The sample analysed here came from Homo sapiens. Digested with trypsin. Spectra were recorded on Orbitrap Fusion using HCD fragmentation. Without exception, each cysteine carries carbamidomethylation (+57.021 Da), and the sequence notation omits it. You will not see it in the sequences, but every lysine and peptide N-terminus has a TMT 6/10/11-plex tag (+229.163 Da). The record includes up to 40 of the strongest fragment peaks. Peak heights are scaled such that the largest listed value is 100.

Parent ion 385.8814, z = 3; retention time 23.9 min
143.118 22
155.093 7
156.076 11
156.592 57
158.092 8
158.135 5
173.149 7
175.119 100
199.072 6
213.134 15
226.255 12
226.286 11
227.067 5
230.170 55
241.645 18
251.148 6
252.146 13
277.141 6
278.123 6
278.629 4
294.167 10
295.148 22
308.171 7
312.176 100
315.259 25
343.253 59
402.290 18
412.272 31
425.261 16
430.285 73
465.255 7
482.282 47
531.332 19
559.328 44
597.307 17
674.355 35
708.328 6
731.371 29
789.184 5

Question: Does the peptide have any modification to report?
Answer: Modifications to report: none.

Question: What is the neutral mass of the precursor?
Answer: That works out to 1154.622 Da: (m/z − 1.00728) × 3.

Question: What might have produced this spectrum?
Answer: LSEDGLHR
Conf.: 99%
Runners-up: none in contention

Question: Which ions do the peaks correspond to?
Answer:
156.592 → y2 2+
158.092 → y1-NH3
175.119 → y1
213.134 → y3 2+
230.170 → intact tag
241.645 → y4 2+
251.148 → LH internal
294.167 → y2-H2O
295.148 → y2-NH3
308.171 → GLH internal
312.176 → y2
315.259 → a1
343.253 → b1
402.290 → a2
412.272 → b2-H2O
425.261 → y3
430.285 → b2
465.255 → y4-NH3
482.282 → y4
531.332 → a3
559.328 → b3
597.307 → y5
674.355 → b4
731.371 → b5

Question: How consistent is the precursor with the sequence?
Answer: Error in ppm: -2.0 (calculated m/z 385.8822).

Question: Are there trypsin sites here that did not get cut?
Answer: There are none.

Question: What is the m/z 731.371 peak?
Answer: The peak at m/z 731.371 comes from b5, that is, the first 5 residues (LSEDG), charge 1+.